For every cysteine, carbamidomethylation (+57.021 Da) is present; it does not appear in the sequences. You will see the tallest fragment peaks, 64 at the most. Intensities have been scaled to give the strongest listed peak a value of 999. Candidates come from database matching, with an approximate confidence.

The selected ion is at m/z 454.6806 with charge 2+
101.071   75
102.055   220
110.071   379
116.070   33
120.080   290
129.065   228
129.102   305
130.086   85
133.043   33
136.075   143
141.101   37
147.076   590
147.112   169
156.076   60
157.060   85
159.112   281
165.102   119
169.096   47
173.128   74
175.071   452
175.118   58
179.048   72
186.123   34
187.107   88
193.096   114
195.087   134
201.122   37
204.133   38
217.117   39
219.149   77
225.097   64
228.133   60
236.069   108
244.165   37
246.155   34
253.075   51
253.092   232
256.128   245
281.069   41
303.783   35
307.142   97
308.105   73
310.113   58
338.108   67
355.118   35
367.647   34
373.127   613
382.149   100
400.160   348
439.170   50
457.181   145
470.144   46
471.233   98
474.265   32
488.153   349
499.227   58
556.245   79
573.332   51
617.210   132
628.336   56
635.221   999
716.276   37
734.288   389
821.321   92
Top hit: SSVFDHGC (high)
PTMs: only the fixed ones | Formula: C37H53N11O14S | Error: -3.0 ppm | Intensity explained: 69% | Neutral mass: 907.347 Da | Cleavage: one end was not made by the enzyme
Matched peaks: 110.071 -> immonium H; 120.080 -> immonium F; 133.043 -> immonium C(cam); 147.076 -> a2; 157.060 -> b2-H2O; 159.112 -> SV-CO internal; 169.096 -> SV-H2O internal; 175.071 -> b2; 179.048 -> y1; 187.107 -> SV internal; 195.087 -> HG internal; 225.097 -> DH-CO internal; 236.069 -> y2; 253.092 -> DH internal; 256.128 -> b3-H2O; 310.113 -> DHG internal; 355.118 -> y3-H2O; 367.647 -> y6++; 373.127 -> y3; 400.160 -> FDH internal; 457.181 -> FDHG internal; 470.144 -> y4-H2O; 488.153 -> y4; 499.227 -> VFDH internal; 617.210 -> y5-H2O; 635.221 -> y5; 716.276 -> y6-H2O; 734.288 -> y6; 821.321 -> y7

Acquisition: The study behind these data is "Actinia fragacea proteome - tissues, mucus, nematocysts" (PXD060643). Taxon: Actinia fragacea. The sample: extract: SDT buffer protein extract, trypsin digest. Proteins were cut into peptides with trypsin. Data were collected with HCD fragmentation on Q Exactive HF.